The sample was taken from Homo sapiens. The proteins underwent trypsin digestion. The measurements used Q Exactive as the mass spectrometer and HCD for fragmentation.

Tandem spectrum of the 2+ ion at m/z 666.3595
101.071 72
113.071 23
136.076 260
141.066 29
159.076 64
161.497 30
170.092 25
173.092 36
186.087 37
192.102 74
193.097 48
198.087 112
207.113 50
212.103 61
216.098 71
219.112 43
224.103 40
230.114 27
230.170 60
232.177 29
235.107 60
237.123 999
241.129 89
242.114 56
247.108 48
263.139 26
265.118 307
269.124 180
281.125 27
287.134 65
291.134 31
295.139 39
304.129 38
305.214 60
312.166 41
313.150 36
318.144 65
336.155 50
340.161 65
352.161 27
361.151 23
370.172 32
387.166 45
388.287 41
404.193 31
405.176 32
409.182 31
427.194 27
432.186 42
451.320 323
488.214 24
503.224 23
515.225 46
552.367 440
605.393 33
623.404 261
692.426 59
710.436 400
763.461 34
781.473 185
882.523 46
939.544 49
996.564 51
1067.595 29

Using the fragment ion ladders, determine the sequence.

From precursor m/z 666.3595 and charge 2+, the neutral mass comes to 1330.704 Da.

The y ions, taken from the C-terminus, build up from water plus a proton (19.018):
y1 451.320: +432.302 = K(+304.21)
y2 552.367: +101.047 = T
y3 623.404: +71.037 = A
y4 710.436: +87.032 = S
y5 781.473: +71.037 = A
y6 882.523: +101.050 = T
y7 939.544: +57.021 = G
y8 996.564: +57.020 = G
y9 1067.595: +71.031 = A
How far from the last y ion to MH+? 264.12 = a gap that could be T + Y

Reading the b ions from the N-terminus, with a proton (1.007) as the start:
b2 265.118: +264.111 = a gap that could be T + Y
b3 336.155: +71.037 = A

The steps fix [gap 264.111]AGGTASATK(tmtpro), where a mass stands for residues that they leave open.

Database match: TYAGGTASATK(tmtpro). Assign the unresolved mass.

TY weighs 264.111, for the gap of 264.111.
Whole peptide: calculated 1330.705 Da, measured 1330.704.

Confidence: high
Interpreted peaks: 136.076 imm(Y), 141.066 GT-H2O internal, 159.076 GT internal, 173.092 TA internal, 186.087 AGG internal, 198.087 GGT-H2O internal, 207.113 YA-CO internal, 212.103 GTA-H2O internal, 216.098 GGT internal, 230.114 GTA internal, 235.107 YA internal, 237.123 a2, 247.108 b2-H2O, 265.118 b2, 287.134 AGGT internal, 305.214 whole tag, 318.144 b3-H2O, 336.155 b3, 432.186 b5-H2O, 451.320 y1, 552.367 y2, 605.393 y3-H2O, 623.404 y3, 692.426 y4-H2O, 710.436 y4, 763.461 y5-H2O, 781.473 y5, 882.523 y6, 939.544 y7, 996.564 y8, 1067.595 y9